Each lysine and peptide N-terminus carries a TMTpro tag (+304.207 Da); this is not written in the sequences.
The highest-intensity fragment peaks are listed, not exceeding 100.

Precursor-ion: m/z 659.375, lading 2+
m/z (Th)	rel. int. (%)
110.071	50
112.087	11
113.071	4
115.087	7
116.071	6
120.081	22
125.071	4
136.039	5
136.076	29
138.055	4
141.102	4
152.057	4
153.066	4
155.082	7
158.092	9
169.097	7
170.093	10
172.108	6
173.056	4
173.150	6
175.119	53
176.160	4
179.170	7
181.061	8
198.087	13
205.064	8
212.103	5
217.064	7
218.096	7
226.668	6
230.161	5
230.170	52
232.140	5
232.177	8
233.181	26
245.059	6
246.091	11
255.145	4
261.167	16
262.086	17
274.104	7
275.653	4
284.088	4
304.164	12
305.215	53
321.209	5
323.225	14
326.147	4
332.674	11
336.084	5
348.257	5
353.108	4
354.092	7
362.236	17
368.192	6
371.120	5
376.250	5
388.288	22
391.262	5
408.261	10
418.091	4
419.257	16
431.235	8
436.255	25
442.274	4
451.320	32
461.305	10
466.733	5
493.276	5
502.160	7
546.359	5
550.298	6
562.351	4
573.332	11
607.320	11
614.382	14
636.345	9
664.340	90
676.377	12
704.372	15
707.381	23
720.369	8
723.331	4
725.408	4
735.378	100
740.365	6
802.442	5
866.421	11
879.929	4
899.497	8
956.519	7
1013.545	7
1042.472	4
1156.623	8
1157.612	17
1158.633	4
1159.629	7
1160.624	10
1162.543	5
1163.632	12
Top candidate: GGPGMYK 90%
Chemical formula: C47[13C]14H98N10[15N]4O15S
Calculated monoisotopic mass: 1316.7408 Da
Intensity explained: 18%
Bond coverage: 6 of 6
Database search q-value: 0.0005
Protein match: E3 ubiquitin-protein ligase MYCBP2 (MYCBP2, O75592)
Location: 2586-2592
Organism: Homo sapiens
Measured neutral mass: 1316.735 Da
Order not fixed by the main ion series: none
Assignments:
451.32,y1
614.38,y2
802.44,y4
899.50,y5
956.52,y6
362.24,b1
419.26,b2
573.33,b4
704.37,b5
391.26,a2
676.38,a5
136.08,imm(Y)
305.22,cleaved tag

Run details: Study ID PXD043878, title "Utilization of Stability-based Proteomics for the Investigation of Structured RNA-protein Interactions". organism=Homo sapiens. Sample details: strain: LNCaP; material: nuclear lysate. Protease used: trypsin. Which instrument and fragmentation? Orbitrap Exploris 480 and HCD.